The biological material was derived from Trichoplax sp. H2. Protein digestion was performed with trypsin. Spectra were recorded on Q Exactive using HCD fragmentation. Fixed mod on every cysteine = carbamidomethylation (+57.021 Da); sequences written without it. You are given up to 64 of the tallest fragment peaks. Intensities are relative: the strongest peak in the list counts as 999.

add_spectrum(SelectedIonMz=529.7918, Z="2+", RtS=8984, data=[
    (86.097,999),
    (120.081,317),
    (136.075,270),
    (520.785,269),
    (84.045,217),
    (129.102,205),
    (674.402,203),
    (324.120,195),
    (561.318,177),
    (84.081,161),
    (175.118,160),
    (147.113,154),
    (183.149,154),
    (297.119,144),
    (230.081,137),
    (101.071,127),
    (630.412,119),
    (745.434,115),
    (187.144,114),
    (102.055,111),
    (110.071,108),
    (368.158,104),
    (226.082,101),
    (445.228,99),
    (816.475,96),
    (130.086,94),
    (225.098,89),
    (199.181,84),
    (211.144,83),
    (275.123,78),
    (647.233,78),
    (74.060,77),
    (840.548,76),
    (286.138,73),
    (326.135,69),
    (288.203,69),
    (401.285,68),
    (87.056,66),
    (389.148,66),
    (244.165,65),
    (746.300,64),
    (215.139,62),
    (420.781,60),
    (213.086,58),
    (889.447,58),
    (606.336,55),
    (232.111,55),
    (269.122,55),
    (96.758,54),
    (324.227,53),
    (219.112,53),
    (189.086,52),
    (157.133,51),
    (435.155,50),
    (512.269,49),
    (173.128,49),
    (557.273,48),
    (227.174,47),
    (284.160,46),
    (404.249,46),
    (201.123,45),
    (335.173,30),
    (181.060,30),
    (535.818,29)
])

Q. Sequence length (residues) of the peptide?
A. The peptide is 9 residues long.

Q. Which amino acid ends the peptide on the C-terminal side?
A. Residue: arginine (R).

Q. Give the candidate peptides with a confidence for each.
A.
1. QNAALCLLR (confidence 0.99)

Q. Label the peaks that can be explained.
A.
m/z 84.045: imm. Q-17
m/z 86.097: imm. L/I
m/z 87.056: imm. N
m/z 101.071: a1
m/z 175.118: y1
m/z 225.098: b2-18
m/z 226.082: b2-17
m/z 288.203: y2
m/z 297.119: b3-17
m/z 368.158: b4-17
m/z 401.285: y3
m/z 520.785: precursor-18^2+
m/z 561.318: y4
m/z 674.402: y5
m/z 745.434: y6
m/z 816.475: y7